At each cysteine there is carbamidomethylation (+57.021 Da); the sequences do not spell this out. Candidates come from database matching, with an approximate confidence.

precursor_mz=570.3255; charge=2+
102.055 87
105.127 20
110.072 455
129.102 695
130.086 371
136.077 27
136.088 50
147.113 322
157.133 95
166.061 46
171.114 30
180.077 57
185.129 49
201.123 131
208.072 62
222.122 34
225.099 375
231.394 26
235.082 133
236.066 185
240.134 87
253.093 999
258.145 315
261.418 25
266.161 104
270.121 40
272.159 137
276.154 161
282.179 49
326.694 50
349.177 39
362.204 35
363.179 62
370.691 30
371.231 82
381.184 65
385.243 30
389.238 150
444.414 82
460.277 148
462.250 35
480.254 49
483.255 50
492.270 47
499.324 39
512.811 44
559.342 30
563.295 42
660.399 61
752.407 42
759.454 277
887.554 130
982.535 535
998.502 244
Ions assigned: 102.055: immonium E; 110.072: immonium H; 129.102: y1-H2O; 130.086: y1-NH3; 147.113: y1; 157.133: internal AL-CO; 171.114: internal VA; 185.129: internal AL; 201.123: internal VT; 225.099: a2; 235.082: b2-H2O; 253.093: b2; 258.145: y2-H2O; 266.161: internal HK; 272.159: internal TVA; 276.154: y2; 363.179: b3-H2O; 371.231: y3-H2O; 381.184: b3; 385.243: internal TVAL; 389.238: y3; 460.277: y4; 462.250: b4-H2O; 480.254: b4; 512.811: y9^2+; 559.342: y5; 563.295: b5-H2O; 660.399: y6; 759.454: y7; 887.554: y8
Sequences that fit:
- DHKVTVALEK (99%)
Modifications: none | Calculated mass: 1138.6346 Da | Explained intensity: 75% | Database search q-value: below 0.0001 | Protein match: Putative peptidase (ygeY, A0A0B7GUD4) | Location: 343-352 | Order taken from the database: none

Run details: Sample conditions: material: cell pellet. Proteins were subjected to digestion with trypsin. These spectra were measured on Q Exactive.